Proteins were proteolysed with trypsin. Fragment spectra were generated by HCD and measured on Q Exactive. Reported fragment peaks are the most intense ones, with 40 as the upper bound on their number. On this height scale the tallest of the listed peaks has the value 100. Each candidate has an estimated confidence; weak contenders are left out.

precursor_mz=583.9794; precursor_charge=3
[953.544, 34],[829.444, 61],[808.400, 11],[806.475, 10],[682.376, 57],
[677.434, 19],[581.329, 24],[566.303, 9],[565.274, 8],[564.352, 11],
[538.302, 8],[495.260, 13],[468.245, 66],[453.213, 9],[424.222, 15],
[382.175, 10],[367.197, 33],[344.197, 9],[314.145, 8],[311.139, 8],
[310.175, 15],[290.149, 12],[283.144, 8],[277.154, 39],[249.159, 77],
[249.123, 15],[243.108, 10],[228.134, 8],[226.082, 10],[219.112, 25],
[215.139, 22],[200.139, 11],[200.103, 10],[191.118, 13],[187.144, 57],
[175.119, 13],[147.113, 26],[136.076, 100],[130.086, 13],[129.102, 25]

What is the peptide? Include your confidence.
LYFAAQNLFTITGYK
Conf.: 0.99

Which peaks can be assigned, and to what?
- y1-H2O, 129.102
- y1-NH3, 130.086
- imm(Y), 136.076
- y1, 147.113
- internal TI-CO, 187.144
- internal FA-CO, 191.118
- internal AQ, 200.103
- internal NL-CO, 200.139
- internal TI, 215.139
- internal FA, 219.112
- internal NL, 228.134
- internal QN, 243.108
- internal FT, 249.123
- a2, 249.159
- b2, 277.154
- internal YF-CO, 283.144
- internal FAA, 290.149
- y2, 310.175
- internal YF, 311.139
- internal AQN, 314.145
- y3, 367.197
- internal YFA, 382.175
- b3, 424.222
- internal YFAA, 453.213
- y4, 468.245
- b4, 495.260
- y5, 581.329
- y6, 682.376
- b7, 808.400
- y7, 829.444

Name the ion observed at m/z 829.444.
m/z 829.444 is due to y7, that is, the last 7 residues (FTITGYK), charge 1+.

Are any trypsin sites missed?
None were missed.